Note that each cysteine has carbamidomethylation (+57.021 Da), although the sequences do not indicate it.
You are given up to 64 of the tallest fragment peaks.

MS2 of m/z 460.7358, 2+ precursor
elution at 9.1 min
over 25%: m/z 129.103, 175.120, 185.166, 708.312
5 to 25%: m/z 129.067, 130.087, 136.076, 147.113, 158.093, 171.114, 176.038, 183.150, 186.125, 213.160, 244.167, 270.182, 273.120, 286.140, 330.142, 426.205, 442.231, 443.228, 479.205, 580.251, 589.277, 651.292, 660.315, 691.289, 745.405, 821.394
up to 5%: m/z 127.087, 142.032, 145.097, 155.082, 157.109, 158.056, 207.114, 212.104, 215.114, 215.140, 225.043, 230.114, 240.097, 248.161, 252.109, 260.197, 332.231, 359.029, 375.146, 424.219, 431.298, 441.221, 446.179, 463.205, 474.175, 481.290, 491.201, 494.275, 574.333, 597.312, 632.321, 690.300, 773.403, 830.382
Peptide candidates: {"VIGATSCGR": "99%"}
Chemical formula: C36H65N13O13S; Precursor mass error: +2.7 ppm; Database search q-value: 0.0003
Labelled peaks:
- y7, 708.31
- a2, 185.17
- y1, 175.12
- y5, 580.25
- b2, 213.16
- y1-NH3, 158.09
- y8, 821.39
- b3, 270.18
- y4, 479.21
- y7-NH3, 691.29
- y6, 651.29
- internal GA, 129.07
- internal IG, 171.11
- y7-H2O, 690.30
- y3-NH3, 375.15
- internal GAT-H2O, 212.10
- y2-NH3, 215.11
- internal GAT, 230.11
- y1-H2O, 157.11

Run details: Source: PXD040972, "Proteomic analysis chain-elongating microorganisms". Protein cleavage by trypsin. The measurements used Q Exactive as the mass spectrometer and HCD for fragmentation.